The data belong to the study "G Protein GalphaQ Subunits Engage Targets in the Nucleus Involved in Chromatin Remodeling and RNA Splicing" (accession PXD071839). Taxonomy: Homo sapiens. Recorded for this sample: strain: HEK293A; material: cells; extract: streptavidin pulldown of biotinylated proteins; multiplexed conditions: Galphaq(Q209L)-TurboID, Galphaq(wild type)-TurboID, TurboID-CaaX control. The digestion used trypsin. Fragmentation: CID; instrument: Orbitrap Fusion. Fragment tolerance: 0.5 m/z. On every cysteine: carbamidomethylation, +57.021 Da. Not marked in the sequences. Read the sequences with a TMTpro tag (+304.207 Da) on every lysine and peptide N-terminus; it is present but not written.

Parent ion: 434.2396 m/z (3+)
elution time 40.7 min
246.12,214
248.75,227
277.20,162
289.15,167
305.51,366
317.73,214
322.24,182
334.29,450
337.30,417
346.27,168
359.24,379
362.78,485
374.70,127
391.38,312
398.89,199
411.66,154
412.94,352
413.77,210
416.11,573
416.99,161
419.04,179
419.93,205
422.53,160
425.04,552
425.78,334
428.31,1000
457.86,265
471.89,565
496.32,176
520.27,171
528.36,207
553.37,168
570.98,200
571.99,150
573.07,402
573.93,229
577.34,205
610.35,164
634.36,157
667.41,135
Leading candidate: TGGGGGGGHLAR 99%
PTMs: only the fixed ones | Molecular formula: C47[13C]7H90N18[15N]2O17 | Calculated monoisotopic mass: 1299.6968 Da | Bonds covered: 9 of 11 | From protein: Nucleosome-remodeling factor subunit BPTF (BPTF, Q12830) | Location: 102-113 | Neutral mass: 1299.697 Da
Interpreted peaks:
246.12,214 <y_2>
248.75,227 <unknown>
277.20,162 <unknown>
289.15,167 <unknown>
305.51,366 <y_6++>
317.73,214 <unknown>
322.24,182 <unknown>
334.29,450 <y_7++>
337.30,417 <b_6-H2O++>
346.27,168 <b_6++>
359.24,379 <y_3>
362.78,485 <y_8++>
374.70,127 <b_7++>
391.38,312 <y_9++>
398.89,199 <unknown>
411.66,154 <unknown>
412.94,352 <unknown>
413.77,210 <unknown>
416.11,573 <unknown>
416.99,161 <unknown>
419.04,179 <unknown>
419.93,205 <y_10++>
422.53,160 <unknown>
425.04,552 <unknown>
425.78,334 <unknown>
428.31,1000 <parent-H2O+++>
457.86,265 <unknown>
471.89,565 <b_9++>
496.32,176 <y_4>
520.27,171 <b_3>
528.36,207 <b_10++>
553.37,168 <y_5>
570.98,200 <unknown>
571.99,150 <unknown>
573.07,402 <unknown>
573.93,229 <unknown>
577.34,205 <b_4>
610.35,164 <y_6>
634.36,157 <b_5>
667.41,135 <y_7>